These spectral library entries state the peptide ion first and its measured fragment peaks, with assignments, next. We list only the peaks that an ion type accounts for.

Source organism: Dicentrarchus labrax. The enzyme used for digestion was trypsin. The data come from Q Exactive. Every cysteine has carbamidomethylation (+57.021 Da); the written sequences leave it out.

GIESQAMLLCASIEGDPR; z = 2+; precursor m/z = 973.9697
143.1180 93 a2
158.0923 19 y1-NH3
171.1126 78 b2
175.1190 66 y1
189.0873 14 internal ES-CO
198.0879 15 internal SQ-H2O
199.0713 17 internal ES-H2O
215.1391 19 internal IE-CO
216.0979 26 internal SQ
217.0818 31 internal ES
243.1337 17 internal IE
255.1449 33 y2-NH3
272.1717 999 y2
282.1445 14 b3-H2O
287.1350 32 internal SQA
300.1553 35 b3
312.1551 14 internal IES-H2O
327.1299 38 internal ESQ-H2O
330.1666 20 internal IES
345.1412 21 internal ESQ
387.1887 16 b4
418.1766 17 internal SQAM
444.2208 21 y4
458.2247 18 internal IESQ
497.2347 13 b5-H2O
515.2448 14 b5
568.2706 16 b6-H2O
573.2627 22 y5
586.2806 26 b6
686.3456 20 y6
717.3225 29 b7
773.3770 45 y7
830.4057 21 b8
844.4172 47 y8
1004.4479 137 y9
1117.5302 149 y10
1230.6184 125 y11
1361.6539 75 y12
1432.6895 44 y13
1433.6993 56 y13 M+1
Probability: 0.99

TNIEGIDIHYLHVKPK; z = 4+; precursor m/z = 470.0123
130.0864 176 y1-NH3
136.0757 333 imm. Y
147.1128 310 y1
198.0872 101 b2-H2O
199.0711 143 b2-NH3
216.0980 578 b2
226.1550 369 y2-H2O
244.1655 999 y2
286.1392 110 internal GID
366.1771 116 internal DIH
372.2602 237 y3
414.2142 161 internal IHY
511.3020 149 y8²⁺
608.3875 123 y5
625.3558 246 y10²⁺
721.4698 177 y6
766.4240 99 y13-NH3²⁺
884.5358 235 y7
1021.5908 124 y8
Probability: 0.99

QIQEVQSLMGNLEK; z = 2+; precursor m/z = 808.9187
129.1025 379 y1-H2O
147.1127 558 y1
214.1546 999 a2
216.0978 152 internal QS
224.1391 180 b2-H2O
225.1234 206 b2-NH3
240.0970 165 internal QE-H2O
242.1500 412 b2
258.1083 752 internal QE
258.1446 370 y2-H2O
352.1977 279 b3-H2O
353.1814 914 b3-NH3
481.2403 464 b4-H2O
482.2238 640 b4-NH3
560.3033 480 y5
691.3428 344 y6
800.4069 219 precursor-NH3²⁺
804.4247 369 y7
891.4597 825 y8
1002.4894 423 y9-NH3
1019.5189 544 y9
1247.6296 314 y11
1358.6650 190 y12-NH3
Probability: 0.99

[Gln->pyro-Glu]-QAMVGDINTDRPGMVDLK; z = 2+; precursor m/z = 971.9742
147.1129 509 y1
242.1862 89 y2-H2O
260.1969 999 y2
272.1238 304 internal VGD
314.1168 444 b3
375.2236 196 y3
385.1898 412 a4
403.1653 77 internal MVGD
413.1845 420 b4
470.2068 140 b5
474.2936 73 y4
500.2166 95 internal PGMVD
585.2327 231 b6
679.8577 138 y12²⁺
759.4059 204 y7
815.4178 58 y15²⁺
915.5090 299 y8
963.4634 104 precursor-NH3²⁺
1030.5322 74 y9
1131.5862 168 y10
1184.5381 135 b11
1228.5980 113 y11-NH3
1245.6223 355 y11
1358.7126 144 y12
1469.6471 95 b14
1513.7438 85 y14-NH3
1530.7594 304 y14
1540.7163 66 a15
1568.7079 109 b15
1683.7484 490 b16
Probability: 0.99

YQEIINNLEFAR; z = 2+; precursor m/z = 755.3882
112.0873 48 imm. R-NH3
120.0811 134 imm. F
136.0757 999 imm. Y
175.1189 249 y1
225.1232 71 internal EI-H2O
228.1348 39 internal IN
243.1340 53 internal EI
258.1084 90 internal QE
275.1024 90 b2-NH3
292.1287 394 b2
371.1924 46 internal QEI
393.2238 66 y3
404.1439 61 b3-NH3
421.1721 267 b3
522.2666 78 y4
635.3477 85 y5
749.3900 82 y6
846.4080 54 y7-NH3
863.4360 360 y7
976.5196 452 y8
1089.6063 218 y9
1218.6456 368 y10
Probability: 0.99

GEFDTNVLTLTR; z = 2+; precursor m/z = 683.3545
102.0553 80 imm. E
120.0808 999 imm. F
159.0762 229 a2
175.1187 199 y1
187.0711 300 b2
216.0975 58 internal TN
217.0816 58 internal DT
235.1073 65 internal FD-CO
259.1394 55 y2-NH3
263.1021 142 internal FD
276.1661 124 y2
297.1549 31 internal TNV-H2O
315.1654 31 internal TNV
331.1243 37 internal DTN
334.1392 40 b3
346.1389 35 internal FDT-H2O
364.1497 54 internal FDT
389.2499 157 y3
490.2976 410 y4
585.3702 34 y5-H2O
603.3812 759 y5
702.4491 310 y6
816.4921 337 y7
917.5394 326 y8
1014.5544 47 y9-H2O
1032.5664 276 y9
1179.6349 91 y10
Probability: 0.99